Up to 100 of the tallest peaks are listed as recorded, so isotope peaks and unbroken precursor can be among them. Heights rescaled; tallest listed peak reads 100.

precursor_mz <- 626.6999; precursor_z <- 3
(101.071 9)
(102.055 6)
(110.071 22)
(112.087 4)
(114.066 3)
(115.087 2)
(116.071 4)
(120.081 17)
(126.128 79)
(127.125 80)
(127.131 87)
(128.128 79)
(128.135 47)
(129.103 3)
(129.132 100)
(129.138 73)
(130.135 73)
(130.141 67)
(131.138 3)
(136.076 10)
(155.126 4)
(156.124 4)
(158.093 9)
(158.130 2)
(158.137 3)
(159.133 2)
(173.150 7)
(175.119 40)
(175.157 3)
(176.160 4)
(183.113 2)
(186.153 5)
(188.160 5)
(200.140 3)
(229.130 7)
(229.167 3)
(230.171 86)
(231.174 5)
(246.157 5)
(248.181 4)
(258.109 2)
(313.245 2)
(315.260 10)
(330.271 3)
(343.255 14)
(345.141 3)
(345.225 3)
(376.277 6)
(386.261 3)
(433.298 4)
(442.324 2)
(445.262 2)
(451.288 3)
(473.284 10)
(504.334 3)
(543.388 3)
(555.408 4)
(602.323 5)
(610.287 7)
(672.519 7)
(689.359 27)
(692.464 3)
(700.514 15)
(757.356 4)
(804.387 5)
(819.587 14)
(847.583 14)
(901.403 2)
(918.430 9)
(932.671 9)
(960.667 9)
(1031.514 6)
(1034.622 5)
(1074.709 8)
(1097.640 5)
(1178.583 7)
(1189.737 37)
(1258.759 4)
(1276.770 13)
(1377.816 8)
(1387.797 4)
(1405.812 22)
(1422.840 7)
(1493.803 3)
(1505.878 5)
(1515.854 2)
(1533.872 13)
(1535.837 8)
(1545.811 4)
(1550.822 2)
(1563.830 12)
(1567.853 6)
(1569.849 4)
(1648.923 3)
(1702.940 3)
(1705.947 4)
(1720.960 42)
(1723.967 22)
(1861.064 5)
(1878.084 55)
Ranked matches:
#1 (+229.16)-LK(+229.16)FLNDSEQVAR: near certain
Calculated mass: 1877.0776 Da; Explained intensity: 82%; Bonds covered: 11 of 11; Taxon: Homo sapiens; Neutral mass: 1877.078 Da
Marked peaks: 101.071 imm(Q), 102.055 imm(E), 112.087 imm(R-NH3), 120.081 imm(F), 126.128 tag reporter, 127.125 tag reporter, 127.131 tag reporter, 128.128 tag reporter, 128.135 tag reporter, 129.132 tag reporter, 129.138 tag reporter, 130.135 tag reporter, 130.141 tag reporter, 131.138 tag reporter, 158.093 y1-NH3, 175.119 y1, 229.130 y2-NH3, 230.171 intact tag, 231.174 intact tag 13C, 246.157 y2, 258.109 internal EQ, 315.260 a1, 343.255 b1, 345.141 internal SEQ, 345.225 y3, 473.284 y4, 602.323 y5, 672.519 a2, 689.359 y6, 700.514 b2, 804.387 y7, 819.587 a3, 847.583 b3, 901.403 y8-NH3, 918.430 y8, 932.671 a4, 960.667 b4, 1031.514 y9, 1074.709 b5, 1178.583 y10, 1189.737 b6, 1258.759 b7-H2O, 1276.770 b7, 1377.816 a8, 1387.797 b8-H2O, 1405.812 b8, 1505.878 a9, 1515.854 b9-H2O, 1533.872 b9, 1535.837 y11, 1878.084 parent

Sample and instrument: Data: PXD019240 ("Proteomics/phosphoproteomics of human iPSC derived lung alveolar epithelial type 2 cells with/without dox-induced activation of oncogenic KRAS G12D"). The sample analysed here came from Homo sapiens. Sample details: strain: iPSC line with NKX2-1 GFP and SFTPC tdTomato reporters; material: iPSC-derived alveolar epithelial type 2 cells; genotype: doxycycline-inducible KRAS G12D in AAVS1; extract: whole proteome; tmt mix: doxycycline vs vehicle. Protein digestion was performed with trypsin. What were the spectra measured on? Q Exactive HF-X. Note that fragments of known charge are reported as if singly charged.